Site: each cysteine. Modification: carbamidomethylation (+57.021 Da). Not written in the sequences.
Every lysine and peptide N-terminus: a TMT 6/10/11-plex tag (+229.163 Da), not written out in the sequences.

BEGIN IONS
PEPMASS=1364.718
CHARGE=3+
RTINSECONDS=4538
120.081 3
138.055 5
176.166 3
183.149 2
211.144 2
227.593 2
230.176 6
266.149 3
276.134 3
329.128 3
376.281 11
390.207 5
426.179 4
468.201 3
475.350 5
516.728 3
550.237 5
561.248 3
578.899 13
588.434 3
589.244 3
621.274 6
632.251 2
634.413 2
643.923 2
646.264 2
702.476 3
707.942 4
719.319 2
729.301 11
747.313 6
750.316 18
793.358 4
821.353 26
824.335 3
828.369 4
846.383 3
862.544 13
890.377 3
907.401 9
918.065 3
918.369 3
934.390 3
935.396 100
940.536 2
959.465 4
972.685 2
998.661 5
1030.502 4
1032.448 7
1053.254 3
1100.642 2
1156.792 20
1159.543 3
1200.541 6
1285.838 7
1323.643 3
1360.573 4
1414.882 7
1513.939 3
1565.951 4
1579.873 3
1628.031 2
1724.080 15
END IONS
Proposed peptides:
1. CCAEANPPACYGTVLAEFQPLVEEPKNLVK: 99%
Monoisotopic mass: 4091.1139 Da | Bond coverage: 18 of 29 | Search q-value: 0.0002 | Source protein: Albumin (Alb, P07724) | Location: 384-413 | Species: Mus musculus | Neutral mass: 4091.132 Da | Order not fixed by the main ion series: P8-A9, Y11-Q19, P20-L21, P25-K26
Peak annotations:
m/z 120.081: immonium F
m/z 183.149: int PL-28
m/z 211.144: int PL
m/z 266.149: int PPA
m/z 329.128: int PAC
m/z 376.281: y1
m/z 390.207: b1
m/z 475.350: y2
m/z 550.237: b2
m/z 578.899: y6^2
m/z 588.434: y3
m/z 589.244: int PPACY
m/z 621.274: b3
m/z 634.413: y7-18^2
m/z 702.476: y4
m/z 707.942: y8^2
m/z 750.316: b4
m/z 793.358: a5
m/z 821.353: b5
m/z 862.544: y11^2
m/z 907.401: a6
m/z 918.065: y12-17^2
m/z 918.369: b6-17
m/z 935.396: b6
m/z 1032.448: b7
m/z 1156.792: y6
m/z 1200.541: b9
m/z 1285.838: y7
m/z 1360.573: b10
m/z 1414.882: y8
m/z 1513.939: y9
m/z 1724.080: y11

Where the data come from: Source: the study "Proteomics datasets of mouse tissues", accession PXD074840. The sample comes from Mus musculus. Experimental condition: strain: C57BL/6N; sex: male and female mixed in TMT set. Digest: trypsin. Fragmentation by HCD; spectra measured on Orbitrap Exploris 240.